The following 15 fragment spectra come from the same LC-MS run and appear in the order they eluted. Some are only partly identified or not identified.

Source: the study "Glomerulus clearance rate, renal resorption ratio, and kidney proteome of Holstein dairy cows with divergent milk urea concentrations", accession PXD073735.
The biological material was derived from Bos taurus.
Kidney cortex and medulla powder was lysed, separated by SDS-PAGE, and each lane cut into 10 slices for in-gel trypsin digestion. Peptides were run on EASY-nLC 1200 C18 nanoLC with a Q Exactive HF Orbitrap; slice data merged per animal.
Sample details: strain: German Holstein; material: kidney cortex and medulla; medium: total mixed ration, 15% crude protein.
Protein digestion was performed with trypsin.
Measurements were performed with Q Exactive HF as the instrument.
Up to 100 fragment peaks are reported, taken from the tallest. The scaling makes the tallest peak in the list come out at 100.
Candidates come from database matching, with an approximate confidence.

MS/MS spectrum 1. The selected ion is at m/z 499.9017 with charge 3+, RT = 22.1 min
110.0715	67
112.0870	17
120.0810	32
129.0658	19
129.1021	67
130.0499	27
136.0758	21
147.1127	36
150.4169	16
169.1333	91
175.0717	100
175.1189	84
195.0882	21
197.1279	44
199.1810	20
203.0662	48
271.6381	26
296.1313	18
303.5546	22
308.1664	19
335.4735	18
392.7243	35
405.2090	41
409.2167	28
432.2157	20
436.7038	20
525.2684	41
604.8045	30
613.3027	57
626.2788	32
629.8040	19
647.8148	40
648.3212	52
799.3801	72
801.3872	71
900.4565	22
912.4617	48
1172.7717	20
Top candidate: DSSTGHLWAHTER as its M+1 isotope - 99%
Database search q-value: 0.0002
Annotated peaks: 175.1189 y1 +R, 405.2090 y3 +TE, 271.6381 y4++ +H, 613.3027 y5 +A, 799.3801 y6 +W, 912.4617 y7 +L, 525.2684 y8++ +H, 647.8148 y11++ +STG, 432.2157 y11+++, 203.0662 b2 +DS, 175.0717 a2, 195.0882 int GH, 409.2167 int TGHL, 110.0715 imm(H), 112.0870 imm(R-NH3), 648.3212 y11++ 13C

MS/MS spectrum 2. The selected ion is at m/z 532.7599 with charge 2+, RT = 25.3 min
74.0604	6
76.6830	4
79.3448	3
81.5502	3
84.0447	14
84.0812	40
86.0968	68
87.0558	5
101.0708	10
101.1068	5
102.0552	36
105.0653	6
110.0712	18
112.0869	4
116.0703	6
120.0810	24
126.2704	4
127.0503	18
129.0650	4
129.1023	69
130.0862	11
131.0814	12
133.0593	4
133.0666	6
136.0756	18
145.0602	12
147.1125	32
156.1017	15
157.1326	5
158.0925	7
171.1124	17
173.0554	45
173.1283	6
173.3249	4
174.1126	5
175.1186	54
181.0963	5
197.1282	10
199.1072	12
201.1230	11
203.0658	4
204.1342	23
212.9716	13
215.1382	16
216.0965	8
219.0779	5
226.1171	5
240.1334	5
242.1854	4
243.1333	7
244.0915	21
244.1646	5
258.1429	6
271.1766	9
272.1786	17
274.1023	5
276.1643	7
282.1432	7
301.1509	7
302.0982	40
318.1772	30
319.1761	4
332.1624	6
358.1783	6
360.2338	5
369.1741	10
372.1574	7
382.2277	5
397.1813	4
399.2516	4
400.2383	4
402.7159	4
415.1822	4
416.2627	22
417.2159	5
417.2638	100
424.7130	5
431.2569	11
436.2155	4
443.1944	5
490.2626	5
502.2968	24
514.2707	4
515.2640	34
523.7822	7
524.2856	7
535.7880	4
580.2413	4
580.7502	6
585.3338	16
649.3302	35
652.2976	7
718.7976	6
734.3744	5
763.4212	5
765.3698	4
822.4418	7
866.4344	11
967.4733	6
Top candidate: GDEIM[+15.9949]AINGK as its M+1 isotope - 99%
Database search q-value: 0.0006
Annotated peaks: 147.1125 y1 +K, 204.1342 y2 +G, 318.1772 y3 +N, 431.2569 y4 +I, 502.2968 y5 +A, 649.3302 y6 +M[+15.9949], 173.0554 b2 +GD, 302.0982 b3 +E, 415.1822 b4 +I, 129.1023 y1-H2O, 130.0862 y1-NH3, 301.1509 y3-NH3, 585.3338 y6-CH4SO, 145.0602 a2, 274.1023 a3, 332.1624 int IM[+15.9949]A, 84.0447 imm(E-H2O), 84.0812 imm(K-NH3), 86.0968 imm(L/I), 87.0558 imm(N), 101.1068 imm(K), 102.0552 imm(E)

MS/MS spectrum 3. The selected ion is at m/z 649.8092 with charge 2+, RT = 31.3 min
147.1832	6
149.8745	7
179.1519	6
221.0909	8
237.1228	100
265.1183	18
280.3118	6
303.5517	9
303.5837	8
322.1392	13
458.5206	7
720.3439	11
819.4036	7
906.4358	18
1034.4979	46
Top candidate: TYGASVSDEELK - 90%
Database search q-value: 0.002; Peptide ends: one end was not made by the enzyme
Annotated peaks: 720.3439 y6, 819.4036 y7 +V, 906.4358 y8 +S, 1034.4979 y10 +GA, 265.1183 b2 +TY, 322.1392 b3 +G, 237.1228 a2, 221.0909 int YG

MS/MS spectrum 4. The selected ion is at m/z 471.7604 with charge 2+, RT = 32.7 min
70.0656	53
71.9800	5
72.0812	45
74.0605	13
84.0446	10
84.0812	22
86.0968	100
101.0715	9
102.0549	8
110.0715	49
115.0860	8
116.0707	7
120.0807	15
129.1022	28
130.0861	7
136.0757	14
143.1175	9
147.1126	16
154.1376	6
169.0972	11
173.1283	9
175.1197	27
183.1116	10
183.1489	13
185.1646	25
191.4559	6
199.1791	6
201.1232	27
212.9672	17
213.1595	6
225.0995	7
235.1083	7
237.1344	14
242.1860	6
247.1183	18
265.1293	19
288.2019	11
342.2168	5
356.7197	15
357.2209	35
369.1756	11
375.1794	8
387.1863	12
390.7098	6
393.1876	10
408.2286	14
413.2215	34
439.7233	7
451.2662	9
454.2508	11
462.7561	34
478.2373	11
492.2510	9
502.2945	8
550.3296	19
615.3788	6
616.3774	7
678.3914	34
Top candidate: [+27.9949]-VHQVLYR - 85% / anything else - 15%
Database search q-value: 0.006
Annotated peaks: 175.1197 y1 +R, 451.2662 y3 +LY, 550.3296 y4 +V, 678.3914 y5 +Q, 408.2286 y6++ +H, 265.1293 b2 +[+27.9949]-VH, 393.1876 b3 +Q, 492.2510 b4 +V, 247.1183 b2-H2O, 375.1794 b3-H2O, 237.1344 a2, 462.7561 p-H2O++, 185.1646 int VL-CO, 213.1595 int VL, 72.0812 imm(V), 84.0446 imm(Q-NH3), 86.0968 imm(L/I), 101.0715 imm(Q), 110.0715 imm(H), 136.0757 imm(Y)

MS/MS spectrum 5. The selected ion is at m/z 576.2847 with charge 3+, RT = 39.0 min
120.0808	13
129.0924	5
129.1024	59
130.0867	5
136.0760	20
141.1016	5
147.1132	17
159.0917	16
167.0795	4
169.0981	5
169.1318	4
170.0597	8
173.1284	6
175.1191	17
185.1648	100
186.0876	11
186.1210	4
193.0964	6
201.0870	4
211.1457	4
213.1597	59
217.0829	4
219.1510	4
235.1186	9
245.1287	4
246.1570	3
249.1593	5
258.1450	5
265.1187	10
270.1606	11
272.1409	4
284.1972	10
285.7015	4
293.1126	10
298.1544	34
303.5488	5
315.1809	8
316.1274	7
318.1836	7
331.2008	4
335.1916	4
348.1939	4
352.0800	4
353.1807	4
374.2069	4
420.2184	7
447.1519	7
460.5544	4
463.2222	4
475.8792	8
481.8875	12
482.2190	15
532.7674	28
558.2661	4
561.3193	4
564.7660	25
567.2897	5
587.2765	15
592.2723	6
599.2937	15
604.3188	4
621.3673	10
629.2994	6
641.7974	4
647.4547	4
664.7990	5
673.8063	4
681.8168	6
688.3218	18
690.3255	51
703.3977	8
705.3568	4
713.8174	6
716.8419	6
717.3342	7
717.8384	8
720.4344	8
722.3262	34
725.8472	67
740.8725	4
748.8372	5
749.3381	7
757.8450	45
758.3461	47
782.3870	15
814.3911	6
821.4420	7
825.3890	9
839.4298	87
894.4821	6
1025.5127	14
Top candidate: VIAPW[+31.9898]RM[+15.9949]PEFYNR - 90%
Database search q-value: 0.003
Annotated peaks: 175.1191 y1 +R, 599.2937 y4 +FYN, 825.3890 y6 +PE, 564.7660 y8++ +RM[+15.9949], 673.8063 y9++ +W[+31.9898], 722.3262 y10++ +P, 481.8875 y10+++, 757.8450 y11++ +A, 814.3911 y12++ +I, 213.1597 b2 +VI, 284.1972 b3 +A, 532.7674 y8-CH4SO++, 641.7974 y9-CH4SO++, 664.7990 y9-H2O++, 690.3255 y10-CH4SO++, 713.8174 y10-NH3++, 725.8472 y11-CH4SO++, 748.8372 y11-H2O++, 749.3381 y11-NH3++, 782.3870 y12-CH4SO++, 185.1648 a2, 120.0808 imm(F), 136.0760 imm(Y), 159.0917 imm(W), 482.2190 y10+++ 13C, 758.3461 y11++ 13C

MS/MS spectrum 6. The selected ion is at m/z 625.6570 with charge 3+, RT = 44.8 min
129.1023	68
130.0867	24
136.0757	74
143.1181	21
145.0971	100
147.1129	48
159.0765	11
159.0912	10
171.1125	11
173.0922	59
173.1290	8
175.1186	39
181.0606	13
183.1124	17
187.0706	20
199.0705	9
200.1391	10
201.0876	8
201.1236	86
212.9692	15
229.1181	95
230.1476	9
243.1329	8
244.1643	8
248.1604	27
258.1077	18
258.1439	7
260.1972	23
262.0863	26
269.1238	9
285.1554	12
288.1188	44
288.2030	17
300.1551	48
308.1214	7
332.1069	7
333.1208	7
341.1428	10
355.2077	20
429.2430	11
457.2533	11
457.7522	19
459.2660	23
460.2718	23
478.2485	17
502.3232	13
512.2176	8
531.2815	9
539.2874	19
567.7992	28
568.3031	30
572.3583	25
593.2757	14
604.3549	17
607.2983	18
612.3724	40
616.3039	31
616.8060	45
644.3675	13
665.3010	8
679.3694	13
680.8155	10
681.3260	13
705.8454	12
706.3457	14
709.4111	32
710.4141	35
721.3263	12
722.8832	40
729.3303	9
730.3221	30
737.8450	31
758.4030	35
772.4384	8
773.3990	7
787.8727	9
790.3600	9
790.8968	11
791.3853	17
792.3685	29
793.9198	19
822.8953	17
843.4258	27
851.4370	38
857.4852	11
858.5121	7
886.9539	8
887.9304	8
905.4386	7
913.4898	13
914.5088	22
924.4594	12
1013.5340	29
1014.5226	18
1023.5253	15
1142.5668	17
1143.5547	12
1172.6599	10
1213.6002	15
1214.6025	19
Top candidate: TADAASGQNEAKLDEILK as its M+1 isotope - 99%
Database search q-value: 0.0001
Annotated peaks: 147.1129 y1 +K, 260.1972 y2 +L, 502.3232 y4 +EI, 1172.6599 y10, 679.3694 y12++ +GQ, 722.8832 y13++ +S, 758.4030 y14++ +A, 793.9198 y15++ +A, 851.4370 y16++ +D, 886.9539 y17++ +A, 173.0922 b2 +TA, 288.1188 b3 +D, 129.1023 y1-H2O, 130.0867 y1-NH3, 341.1428 b4-H2O, 145.0971 a2, 258.1077 int ADA

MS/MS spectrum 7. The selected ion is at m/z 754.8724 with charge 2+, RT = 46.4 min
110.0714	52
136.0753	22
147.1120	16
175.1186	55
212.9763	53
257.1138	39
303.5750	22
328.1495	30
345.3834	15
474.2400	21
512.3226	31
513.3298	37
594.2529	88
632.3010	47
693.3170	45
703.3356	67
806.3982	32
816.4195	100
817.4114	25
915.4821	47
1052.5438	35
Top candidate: [+27.9949]-VEAEHVLASAPSDR - 90%
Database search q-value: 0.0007
Annotated peaks: 175.1186 y1 +R, 474.2400 y4 +PSD, 632.3010 y6 +SA, 703.3356 y7 +A, 816.4195 y8 +L, 915.4821 y9 +V, 1052.5438 y10 +H, 257.1138 b2 +[+27.9949]-VE, 328.1495 b3 +A, 594.2529 b5 +EH, 693.3170 b6 +V, 806.3982 b7 +L, 110.0714 imm(H)

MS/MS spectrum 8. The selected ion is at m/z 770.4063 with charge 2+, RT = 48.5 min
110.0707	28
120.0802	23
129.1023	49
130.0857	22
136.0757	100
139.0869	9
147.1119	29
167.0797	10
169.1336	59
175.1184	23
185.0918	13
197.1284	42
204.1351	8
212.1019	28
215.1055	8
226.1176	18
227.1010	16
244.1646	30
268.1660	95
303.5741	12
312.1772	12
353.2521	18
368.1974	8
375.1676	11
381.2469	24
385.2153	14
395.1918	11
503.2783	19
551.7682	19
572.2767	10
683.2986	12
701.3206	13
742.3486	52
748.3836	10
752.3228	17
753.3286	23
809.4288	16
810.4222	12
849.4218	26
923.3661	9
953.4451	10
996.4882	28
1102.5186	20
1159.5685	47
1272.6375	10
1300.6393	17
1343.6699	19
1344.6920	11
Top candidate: PVAIYFTSGTTGTPK - 99%
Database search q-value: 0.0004; Peptide ends: one end was not made by the enzyme
Annotated peaks: 147.1119 y1 +K, 244.1646 y2 +P, 503.2783 y5 +TGT, 748.3836 y8 +SGT, 849.4218 y9 +T, 996.4882 y10 +F, 1159.5685 y11 +Y, 1272.6375 y12 +I, 1343.6699 y13 +A, 197.1284 b2 +PV, 268.1660 b3 +A, 381.2469 b4 +I, 129.1023 y1-H2O, 130.0857 y1-NH3, 385.2153 y4-NH3, 169.1336 a2, 353.2521 a4, 120.0802 imm(F), 136.0757 imm(Y)

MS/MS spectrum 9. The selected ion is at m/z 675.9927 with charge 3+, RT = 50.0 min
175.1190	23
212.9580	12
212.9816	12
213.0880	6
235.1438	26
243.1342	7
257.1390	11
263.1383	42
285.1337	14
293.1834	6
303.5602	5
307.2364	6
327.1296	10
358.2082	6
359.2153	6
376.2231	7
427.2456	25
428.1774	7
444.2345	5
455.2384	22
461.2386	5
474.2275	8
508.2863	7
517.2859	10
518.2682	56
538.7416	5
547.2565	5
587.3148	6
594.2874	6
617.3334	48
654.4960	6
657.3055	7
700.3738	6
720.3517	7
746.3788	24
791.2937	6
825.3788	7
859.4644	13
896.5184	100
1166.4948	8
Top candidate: VYLPNDTSEM[+15.9949]LEVGANTR as its M+1 isotope - 99%
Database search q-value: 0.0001
Annotated peaks: 175.1190 y1 +R, 461.2386 y4 +ANT, 518.2682 y5 +G, 617.3334 y6 +V, 746.3788 y7 +E, 859.4644 y8 +L, 825.3788 y15++, 263.1383 b2 +VY, 376.2231 b3 +L, 587.3148 b5 +PN, 1166.4948 b10, 358.2082 b3-H2O, 235.1438 a2, 243.1342 int LE, 327.1296 int PND, 428.1774 int PNDT

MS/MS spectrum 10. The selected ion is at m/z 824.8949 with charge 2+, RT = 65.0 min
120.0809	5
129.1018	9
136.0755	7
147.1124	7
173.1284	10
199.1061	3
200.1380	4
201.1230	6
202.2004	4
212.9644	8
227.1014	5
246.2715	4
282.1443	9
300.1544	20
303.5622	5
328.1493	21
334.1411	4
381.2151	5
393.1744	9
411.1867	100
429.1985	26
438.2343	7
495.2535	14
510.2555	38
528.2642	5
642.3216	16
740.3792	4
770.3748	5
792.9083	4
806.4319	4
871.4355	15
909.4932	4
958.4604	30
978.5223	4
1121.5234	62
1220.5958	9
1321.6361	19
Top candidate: [+27.9949]-EGITVYSTQFGGYAK - 85% / anything else - 15%
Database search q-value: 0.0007
Annotated peaks: 147.1124 y1 +K, 381.2151 y3 +YA, 438.2343 y4 +G, 495.2535 y5 +G, 642.3216 y6 +F, 770.3748 y7 +Q, 871.4355 y8 +T, 958.4604 y9 +S, 1121.5234 y10 +Y, 1220.5958 y11 +V, 1321.6361 y12 +T, 328.1493 b3 +[+27.9949]-EGI, 429.1985 b4 +T, 528.2642 b5 +V, 129.1018 y1-H2O, 200.1380 y2-H2O, 201.1230 y2-NH3, 411.1867 b4-H2O, 510.2555 b5-H2O, 300.1544 a3, 120.0809 imm(F), 136.0755 imm(Y)

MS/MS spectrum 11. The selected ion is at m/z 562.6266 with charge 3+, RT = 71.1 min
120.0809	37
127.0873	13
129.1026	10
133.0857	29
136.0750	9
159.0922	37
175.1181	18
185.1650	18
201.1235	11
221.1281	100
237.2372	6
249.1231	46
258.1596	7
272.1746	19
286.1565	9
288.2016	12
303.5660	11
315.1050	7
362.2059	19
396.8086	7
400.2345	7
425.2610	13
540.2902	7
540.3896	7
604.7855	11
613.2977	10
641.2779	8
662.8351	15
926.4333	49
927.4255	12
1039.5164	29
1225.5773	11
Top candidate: TFLVWINE[+14.0157]EDHLR - 45% / TFLVWINEE[+14.0157]DHLR - 45%
Annotated peaks, assuming the first: 175.1181 y1 +R, 288.2016 y2 +L, 425.2610 y3 +H, 540.2902 y4 +D, 926.4333 y7 +NE[+14.0157]E, 1039.5164 y8 +I, 1225.5773 y9 +W, 613.2977 y9++, 662.8351 y10++ +V, 249.1231 b2 +TF, 362.2059 b3 +L, 604.7855 y9-NH3++, 221.1281 a2, 258.1596 int VW-CO, 286.1565 int VW, 120.0809 imm(F), 159.0922 imm(W)

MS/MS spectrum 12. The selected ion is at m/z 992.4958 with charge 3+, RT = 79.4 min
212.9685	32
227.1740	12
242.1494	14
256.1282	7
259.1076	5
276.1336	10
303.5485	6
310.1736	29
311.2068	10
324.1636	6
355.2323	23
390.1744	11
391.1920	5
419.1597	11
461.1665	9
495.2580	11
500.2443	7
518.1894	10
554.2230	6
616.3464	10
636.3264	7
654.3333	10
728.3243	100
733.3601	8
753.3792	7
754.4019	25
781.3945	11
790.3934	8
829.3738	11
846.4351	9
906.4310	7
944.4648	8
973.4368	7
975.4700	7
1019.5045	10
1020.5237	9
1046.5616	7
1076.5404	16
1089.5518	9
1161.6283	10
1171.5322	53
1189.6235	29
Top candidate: IIQFNPGPDKYFTLGLPTGSTPLGC[+47.9847]YK - 40% / anything else - 60%
Annotated peaks: 310.1736 y2 +YK, 461.1665 y3 +C[+47.9847], 518.1894 y4 +G, 728.3243 y6 +PL, 829.3738 y7 +T, 973.4368 y9 +GS, 1171.5322 y11 +PT, 227.1740 b2 +II, 355.2323 b3 +Q, 616.3464 b5 +FN, 846.4351 b15++, 753.3792 b7-NH3, 242.1494 int IQ, 256.1282 int PTG, 276.1336 int QF, 390.1744 int QFN, 419.1597 int PLGC[+47.9847]

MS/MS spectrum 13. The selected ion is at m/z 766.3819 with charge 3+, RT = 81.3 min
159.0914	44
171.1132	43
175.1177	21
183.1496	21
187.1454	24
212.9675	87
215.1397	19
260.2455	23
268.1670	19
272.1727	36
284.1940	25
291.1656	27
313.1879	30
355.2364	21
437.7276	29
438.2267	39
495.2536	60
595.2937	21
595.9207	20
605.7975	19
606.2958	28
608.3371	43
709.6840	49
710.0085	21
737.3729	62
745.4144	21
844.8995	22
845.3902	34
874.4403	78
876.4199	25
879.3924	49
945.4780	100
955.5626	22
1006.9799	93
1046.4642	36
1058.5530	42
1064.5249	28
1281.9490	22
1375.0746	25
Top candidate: no confident match

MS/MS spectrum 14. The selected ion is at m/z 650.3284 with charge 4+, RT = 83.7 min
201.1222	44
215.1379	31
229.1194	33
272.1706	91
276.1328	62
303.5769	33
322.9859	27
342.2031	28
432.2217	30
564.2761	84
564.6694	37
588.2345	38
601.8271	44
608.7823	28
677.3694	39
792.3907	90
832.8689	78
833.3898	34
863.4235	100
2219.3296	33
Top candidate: FGQVTPM[+15.9949]EVDILFQLADLYEPR as its M+1 isotope - 85% / anything else - 15%
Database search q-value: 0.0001
Annotated peaks: 272.1706 y2 +PR, 564.2761 y4 +YE, 677.3694 y5 +L, 792.3907 y6 +D, 863.4235 y7 +A, 432.2217 b4, 201.1222 int VT, 229.1194 int EV, 276.1328 int FQ, 342.2031 int DIL, 588.2345 int PM[+15.9949]EVD

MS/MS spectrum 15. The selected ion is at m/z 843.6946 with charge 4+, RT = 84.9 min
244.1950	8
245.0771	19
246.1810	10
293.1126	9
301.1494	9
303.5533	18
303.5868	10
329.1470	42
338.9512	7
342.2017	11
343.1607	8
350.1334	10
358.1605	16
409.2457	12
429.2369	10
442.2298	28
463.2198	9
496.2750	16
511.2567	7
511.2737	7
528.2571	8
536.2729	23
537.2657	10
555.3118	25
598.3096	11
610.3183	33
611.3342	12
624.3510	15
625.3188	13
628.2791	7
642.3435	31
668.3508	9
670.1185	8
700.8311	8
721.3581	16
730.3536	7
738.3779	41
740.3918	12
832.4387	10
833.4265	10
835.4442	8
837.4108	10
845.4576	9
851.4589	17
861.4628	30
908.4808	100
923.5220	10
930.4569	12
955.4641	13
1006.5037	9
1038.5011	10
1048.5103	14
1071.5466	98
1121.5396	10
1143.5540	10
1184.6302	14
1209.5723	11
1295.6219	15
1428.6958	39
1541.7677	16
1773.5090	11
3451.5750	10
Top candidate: NVDLLSPLATQLTYEGLIDEIYGIQNSYVK as its M+2 isotope - 98%
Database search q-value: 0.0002
Annotated peaks: 246.1810 y2 +VK, 409.2457 y3 +Y, 496.2750 y4 +S, 610.3183 y5 +N, 738.3779 y6 +Q, 851.4589 y7 +I, 908.4808 y8 +G, 1071.5466 y9 +Y, 536.2729 y9++, 1184.6302 y10 +I, 1428.6958 y12 +DE, 1541.7677 y13 +I, 329.1470 b3 +NVD, 442.2298 b4 +L, 555.3118 b5 +L, 642.3435 b6 +S, 923.5220 b9 +PLA, 721.3581 y6-NH3, 625.3188 b6-NH3, 301.1494 a3, 245.0771 int DE, 293.1126 int YE, 342.2017 int DLL, 350.1334 int YEG, 358.1605 int IDE, 429.2369 int DLLS, 463.2198 int YEGL